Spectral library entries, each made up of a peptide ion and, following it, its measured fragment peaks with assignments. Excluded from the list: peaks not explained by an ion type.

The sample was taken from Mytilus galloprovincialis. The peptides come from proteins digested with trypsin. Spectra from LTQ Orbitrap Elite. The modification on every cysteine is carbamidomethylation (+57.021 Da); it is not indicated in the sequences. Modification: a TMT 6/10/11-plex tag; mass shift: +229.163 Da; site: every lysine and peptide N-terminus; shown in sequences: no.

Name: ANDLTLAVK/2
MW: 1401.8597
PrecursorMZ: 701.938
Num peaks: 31
230.170 96 whole tag
273.213 15 a1
301.207 19 b1
376.276 53 y1
387.256 3 a2
399.259 3 int LTLA
415.251 12 b2
444.208 3 int NDLT
475.344 25 y2
513.249 3 b3-NH3
530.277 100 b3
546.381 43 y3
615.366 4 a4
643.362 33 b4
659.466 28 y4
716.417 7 a5
726.400 14 b5-H2O
744.409 73 b5
760.514 23 y5
829.496 14 a6
839.483 7 b6-H2O
840.474 4 b6-NH3
857.493 53 b6
873.596 22 y6
900.530 4 a7
928.530 70 b7
988.623 6 y7
999.603 4 a8
1027.597 24 b8
1102.663 12 y8
1402.866 20 precursor
How sure: 99%